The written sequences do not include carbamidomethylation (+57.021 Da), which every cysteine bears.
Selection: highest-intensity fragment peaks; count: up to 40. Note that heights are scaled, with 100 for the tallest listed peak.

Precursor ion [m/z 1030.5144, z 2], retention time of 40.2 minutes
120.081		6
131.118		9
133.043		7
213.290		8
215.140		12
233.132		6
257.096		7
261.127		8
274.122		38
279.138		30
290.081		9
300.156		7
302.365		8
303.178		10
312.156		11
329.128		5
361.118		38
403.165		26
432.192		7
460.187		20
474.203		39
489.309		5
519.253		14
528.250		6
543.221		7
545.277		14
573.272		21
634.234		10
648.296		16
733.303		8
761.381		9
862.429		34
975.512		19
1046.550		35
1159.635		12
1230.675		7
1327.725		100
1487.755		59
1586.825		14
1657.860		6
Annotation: y12 at 1327.73, y13 at 1487.76, b4 at 474.20, int. CEA at 361.12, b2 at 274.12, y9 at 1046.55, y7 at 862.43, b3 at 403.17, b5 at 573.27, int. CEAV at 460.19, y8 at 975.51, y5 at 648.30, y14 at 1586.83, y4 at 519.25, a5 at 545.28, int. IT at 215.14, y10 at 1159.64, y2 at 303.18, y6 at 761.38, int. CE at 290.08, b6 at 733.30, imm. C(cam) at 133.04, y11 at 1230.68, int. EAV at 300.16, y15 at 1657.86, int. CPA at 329.13
Candidate sequences:
- LCEAVCPALAITIESEQR, probability 0.99
Monoisotopic mass: 2059.0078 Da
Bonds covered: 14 of 17
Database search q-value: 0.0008
Protein's organism: Legionella pneumophila
Order taken from the database: L1-C2, S15-E16, Q17-R18

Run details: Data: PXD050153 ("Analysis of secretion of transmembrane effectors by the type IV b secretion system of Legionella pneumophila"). organism=Legionella pneumophila. The peptides result from digestion with trypsin. Instrument: Q Exactive (fragmentation by HCD).